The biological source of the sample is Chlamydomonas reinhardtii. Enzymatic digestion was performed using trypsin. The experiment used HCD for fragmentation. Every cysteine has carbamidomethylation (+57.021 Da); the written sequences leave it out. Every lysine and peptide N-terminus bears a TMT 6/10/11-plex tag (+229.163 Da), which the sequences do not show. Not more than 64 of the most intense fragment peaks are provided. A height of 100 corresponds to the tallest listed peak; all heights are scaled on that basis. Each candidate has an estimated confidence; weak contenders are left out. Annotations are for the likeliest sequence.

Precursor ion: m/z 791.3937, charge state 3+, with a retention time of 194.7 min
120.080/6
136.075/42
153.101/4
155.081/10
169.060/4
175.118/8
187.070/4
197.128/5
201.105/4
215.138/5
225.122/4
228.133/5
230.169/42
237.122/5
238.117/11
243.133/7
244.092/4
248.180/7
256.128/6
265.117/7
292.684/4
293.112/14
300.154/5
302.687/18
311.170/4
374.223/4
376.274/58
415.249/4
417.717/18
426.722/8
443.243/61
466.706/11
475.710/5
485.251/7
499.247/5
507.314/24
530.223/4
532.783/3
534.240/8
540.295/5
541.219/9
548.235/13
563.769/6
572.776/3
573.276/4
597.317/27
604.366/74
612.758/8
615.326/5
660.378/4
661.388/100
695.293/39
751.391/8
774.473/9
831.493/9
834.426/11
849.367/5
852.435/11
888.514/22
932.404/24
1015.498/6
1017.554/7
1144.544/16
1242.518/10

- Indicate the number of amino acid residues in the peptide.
  Residues: 19.

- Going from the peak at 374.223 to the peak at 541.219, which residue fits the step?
  Subtraction gives 166.996, which matches the residue mass of serine (S) with phosphorylation (166.998).

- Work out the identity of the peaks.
  136.075 Imm-Y, 155.081 int(PG), 169.060 int(EG-18), 187.070 int(EG), 215.138 int(EL-28), 225.122 int(EL-18), 228.133 int(GGL), 230.169 cleaved tag, 237.122 int(TY-28), 238.117 int(PGT-18), 243.133 int(EL), 244.092 int(EGG), 256.128 int(PGT), 265.117 int(TY), 293.112 int(YE), 300.154 int(LEG), 302.687 y3(2+), 374.223 b2, 376.274 y1, 443.243 b3-98, 507.314 y2, 540.295 b4-98, 541.219 b3, 548.235 int(PGTYE), 597.317 b5-98, 604.366 y3, 661.388 y4, 695.293 b5, 751.391 b7-98, 774.473 y5, 831.493 y6, 849.367 b7, 852.435 b8-98, 888.514 y7, 932.404 b8-18, 1015.498 b9-98, 1017.554 y8, 1144.544 b10-98, 1242.518 b10

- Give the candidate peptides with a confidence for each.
  SGS[Phospho]PGPGTYELEGGLGPMK (98%)

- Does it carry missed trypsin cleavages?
  Count: 0.

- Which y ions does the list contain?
  y1, y2, y3, y4, y5, y6, y7 and y8.